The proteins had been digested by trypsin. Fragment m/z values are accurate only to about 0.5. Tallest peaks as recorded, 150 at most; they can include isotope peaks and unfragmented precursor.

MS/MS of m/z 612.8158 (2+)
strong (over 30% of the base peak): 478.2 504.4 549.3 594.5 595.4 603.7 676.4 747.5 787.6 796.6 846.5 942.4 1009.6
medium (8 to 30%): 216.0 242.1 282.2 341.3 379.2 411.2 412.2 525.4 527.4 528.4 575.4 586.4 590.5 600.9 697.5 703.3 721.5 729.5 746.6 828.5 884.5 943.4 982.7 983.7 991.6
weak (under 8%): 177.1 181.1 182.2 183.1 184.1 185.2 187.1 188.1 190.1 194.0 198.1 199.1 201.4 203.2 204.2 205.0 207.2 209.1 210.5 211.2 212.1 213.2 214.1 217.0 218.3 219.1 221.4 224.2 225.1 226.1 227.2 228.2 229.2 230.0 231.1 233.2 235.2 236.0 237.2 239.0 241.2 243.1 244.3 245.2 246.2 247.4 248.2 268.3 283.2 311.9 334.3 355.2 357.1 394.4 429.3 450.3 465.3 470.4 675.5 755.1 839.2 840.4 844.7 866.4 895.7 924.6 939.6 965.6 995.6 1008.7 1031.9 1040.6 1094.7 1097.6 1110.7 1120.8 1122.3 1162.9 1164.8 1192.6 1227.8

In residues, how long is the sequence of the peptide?
The peptide has 11 residues.

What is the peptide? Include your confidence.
{"SQYVATAYVGR[Label:13C(6)15N(4)]": 0.99}

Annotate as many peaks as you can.
y1: 185.2
y2: 242.1
y3: 341.3
y4: 504.4
y5: 575.4
y6: 676.4
y7: 747.5
y8: 846.5
y9: 1009.6
b2: 216.0
b3: 379.2
b4: 478.2
b5: 549.3
b7: 721.5
b8: 884.5
b10: 1040.6
y2-NH3: 225.1
y7-H2O: 729.5
y8-H2O: 828.5
y9-H2O: 991.6
b7-H2O: 703.3
b8-H2O: 866.4
b9-H2O: 965.6
a4: 450.3
p-H2O^2: 603.7

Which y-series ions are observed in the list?
y1, y2, y3, y4, y5, y6, y7, y8 and y9.

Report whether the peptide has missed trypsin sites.
None present.